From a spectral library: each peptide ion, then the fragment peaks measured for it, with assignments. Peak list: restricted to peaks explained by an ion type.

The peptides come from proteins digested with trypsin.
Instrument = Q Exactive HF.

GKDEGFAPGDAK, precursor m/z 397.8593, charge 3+
• 120.0811 — 74 immonium F
• 129.1023 — 100 y1-H2O
• 130.0866 — 22 y1-NH3
• 147.1126 — 30 y1
• 186.1246 — 15 b2
• 201.1237 — 9 y2-NH3
• 218.1499 — 43 y2
• 226.1179 — 10 internal-APG
• 244.1294 — 9 y5++
• 270.1082 — 57 internal-PGD
• 301.1525 — 7 b3
• 302.0990 — 11 internal-DEG
• 333.1778 — 9 y3
• 341.1453 — 16 internal-APGD
• 390.1996 — 19 y4
• 487.2530 — 44 y5
Posterior probability: 99%